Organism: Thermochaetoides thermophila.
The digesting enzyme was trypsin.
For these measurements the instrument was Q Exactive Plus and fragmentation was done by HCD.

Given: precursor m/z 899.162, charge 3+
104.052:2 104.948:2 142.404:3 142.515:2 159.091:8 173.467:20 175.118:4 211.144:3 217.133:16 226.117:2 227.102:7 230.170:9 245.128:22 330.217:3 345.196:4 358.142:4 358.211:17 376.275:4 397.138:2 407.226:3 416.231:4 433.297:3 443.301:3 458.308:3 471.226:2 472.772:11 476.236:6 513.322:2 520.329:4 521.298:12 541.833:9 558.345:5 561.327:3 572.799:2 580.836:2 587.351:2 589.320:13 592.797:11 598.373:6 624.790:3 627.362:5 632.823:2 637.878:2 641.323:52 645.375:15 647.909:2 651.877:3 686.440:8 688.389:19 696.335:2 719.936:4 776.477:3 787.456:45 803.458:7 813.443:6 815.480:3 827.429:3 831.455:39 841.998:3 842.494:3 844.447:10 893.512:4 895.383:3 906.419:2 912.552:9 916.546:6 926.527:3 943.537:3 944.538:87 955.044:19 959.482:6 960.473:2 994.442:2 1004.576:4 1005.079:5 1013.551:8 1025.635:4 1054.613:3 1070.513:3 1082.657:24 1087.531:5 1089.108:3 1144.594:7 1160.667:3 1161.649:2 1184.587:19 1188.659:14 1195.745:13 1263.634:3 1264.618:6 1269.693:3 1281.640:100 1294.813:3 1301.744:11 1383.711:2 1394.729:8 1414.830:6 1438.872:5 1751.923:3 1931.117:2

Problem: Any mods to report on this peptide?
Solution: Yes. Modification list: a TMT 6/10/11-plex tag on the N-terminus.

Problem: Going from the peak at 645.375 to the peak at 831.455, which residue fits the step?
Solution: The two peaks differ by 186.080; this matches tryptophan (W), residue mass 186.079.

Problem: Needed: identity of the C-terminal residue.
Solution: R = arginine.

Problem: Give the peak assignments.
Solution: 175.118 -> y1+, 458.308 -> y4+, 587.351 -> y5+, 844.447 -> y7+, 959.482 -> y8+, 1087.531 -> y9+, 1184.587 -> y10+, 592.797 -> y10++, 1281.640 -> y11+, 641.323 -> y11++, 1394.729 -> y12+, 1751.923 -> y15+, 558.345 -> b4+, 645.375 -> b5+, 831.455 -> b6+, 944.538 -> b7+, 1188.659 -> b9+, 1301.744 -> b10+, 1414.830 -> b11+, 827.429 -> y7-NH3+, 1070.513 -> y9-NH3+, 1263.634 -> y11-H2O+, 1264.618 -> y11-NH3+, 627.362 -> b5-H2O+, 813.443 -> b6-H2O+, 926.527 -> b7-H2O+, 803.458 -> a6+, 916.546 -> a7+, 1160.667 -> a9+, 211.144 -> internal LP, 217.133 -> internal PF-CO, 226.117 -> internal PQ, 245.128 -> internal PF, 358.211 -> internal LPF, 159.091 -> W immonium, 230.170 -> cleaved tag

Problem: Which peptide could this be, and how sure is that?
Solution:
1) (tmt)-GLGTSWLPFLLPPQDQEEAVLR (0.99)

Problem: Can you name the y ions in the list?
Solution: y1, y4, y5, y7, y8, y9, y10, y11, y12 and y15.

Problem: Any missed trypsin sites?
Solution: None.